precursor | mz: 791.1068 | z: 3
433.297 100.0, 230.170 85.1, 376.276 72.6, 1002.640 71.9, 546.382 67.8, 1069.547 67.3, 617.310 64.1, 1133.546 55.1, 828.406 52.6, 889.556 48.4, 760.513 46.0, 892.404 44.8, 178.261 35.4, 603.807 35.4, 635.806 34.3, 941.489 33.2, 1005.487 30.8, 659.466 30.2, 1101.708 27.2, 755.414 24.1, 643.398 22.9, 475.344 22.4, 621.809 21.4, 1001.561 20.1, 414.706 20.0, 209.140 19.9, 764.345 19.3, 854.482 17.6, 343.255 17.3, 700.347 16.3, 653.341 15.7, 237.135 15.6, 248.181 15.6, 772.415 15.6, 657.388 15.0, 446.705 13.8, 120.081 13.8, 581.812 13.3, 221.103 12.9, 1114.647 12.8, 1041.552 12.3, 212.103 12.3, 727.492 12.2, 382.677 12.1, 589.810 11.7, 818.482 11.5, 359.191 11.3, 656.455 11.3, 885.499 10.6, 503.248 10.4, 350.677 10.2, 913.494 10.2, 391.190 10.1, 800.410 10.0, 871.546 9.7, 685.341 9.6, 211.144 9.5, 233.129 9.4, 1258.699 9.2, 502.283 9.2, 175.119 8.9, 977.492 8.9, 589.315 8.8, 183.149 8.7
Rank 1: (+229.16)-GTNDM(+15.99)QLQHVIETLIGK(+229.16) [0.99]
Modified residues: a TMT 6/10/11-plex tag on the N-terminus, oxidation on M5 and a TMT 6/10/11-plex tag on K17 | Chemical formula: C97[13C]8H177N25[15N]2O32S | Calculated mass: 2370.2983 Da | Protein match: T-complex protein 1 subunit epsilon (Cct5, G3H7K5) | Protein's organism: Cricetulus griseus | Observed mass: 2370.299 Da | Stretches of unproven order: G1-N3
Assigned peaks:
mz,ion
376.276,y1
433.297,y2
546.382,y3
659.466,y4
760.513,y5
889.556,y6
1002.640,y7
1101.708,y8
502.283,b3
617.310,b4
764.345,b5
892.404,b6
1005.487,b7
1133.546,b8
635.806,b9²⁺
685.341,b10²⁺
871.546,y6-H2O
700.347,b5-CH4SO
828.406,b6-CH4SO
941.489,b7-CH4SO
1069.547,b8-CH4SO
589.315,a4
977.492,a7
209.140,int(HV-CO)
237.135,int(HV)
230.170,whole tag

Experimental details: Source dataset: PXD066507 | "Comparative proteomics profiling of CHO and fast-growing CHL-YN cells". Organism(s): Cricetulus griseus. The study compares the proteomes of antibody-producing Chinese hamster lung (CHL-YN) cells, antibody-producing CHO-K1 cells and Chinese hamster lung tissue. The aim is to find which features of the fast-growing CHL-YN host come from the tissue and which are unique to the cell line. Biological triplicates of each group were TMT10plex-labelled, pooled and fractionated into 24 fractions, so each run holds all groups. Recorded for this sample: tmt channels: CHO-K1-IgG cells, CHL-YN-IgG cells, lung tissue (triplicates); fraction: 12. Proteins were subjected to digestion with trypsin. Fragmentation was carried out by HCD, with Orbitrap Fusion Lumos as the instrument.